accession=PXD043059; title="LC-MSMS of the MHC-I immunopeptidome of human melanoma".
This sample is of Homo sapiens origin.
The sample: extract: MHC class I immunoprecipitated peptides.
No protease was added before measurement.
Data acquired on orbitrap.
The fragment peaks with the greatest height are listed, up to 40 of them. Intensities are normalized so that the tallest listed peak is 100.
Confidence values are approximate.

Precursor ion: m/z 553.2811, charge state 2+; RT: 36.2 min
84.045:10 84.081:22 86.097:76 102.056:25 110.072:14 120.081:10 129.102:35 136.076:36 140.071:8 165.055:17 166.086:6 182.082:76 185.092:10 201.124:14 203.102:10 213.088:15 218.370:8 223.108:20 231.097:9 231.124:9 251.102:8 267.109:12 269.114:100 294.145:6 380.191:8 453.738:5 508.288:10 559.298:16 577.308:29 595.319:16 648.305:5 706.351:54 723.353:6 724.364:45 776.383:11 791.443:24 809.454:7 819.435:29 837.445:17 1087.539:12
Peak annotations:
  84.045 immonium E-H2O
  84.081 immonium K-NH3
  86.097 immonium L/I
  102.056 a1
  110.072 immonium H
  136.076 immonium Y
  182.082 y1
  201.124 int(TV)
  203.102 a2
  213.088 b2-H2O
  231.097 b2
  251.102 y2-H2O
  267.109 int(HE)
  269.114 y2
  380.191 y6-NH3++
  453.738 b8-H2O++
  508.288 int(KHEI)
  577.308 b5-H2O
  595.319 b5
  648.305 y5
  706.351 b6-H2O
  724.364 b6
  809.454 a7
  819.435 b7-H2O
  837.445 b7
Call: ETVKHEISY
ID confidence: 99%
Not ruled out: none in contention
PTMs: none
Monoisotopic mass: 1104.5451 Da
Error: +2.3 ppm
Bonds covered: 6 of 8
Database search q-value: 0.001
Source protein: Protein CASC3 (CASC3, O15234)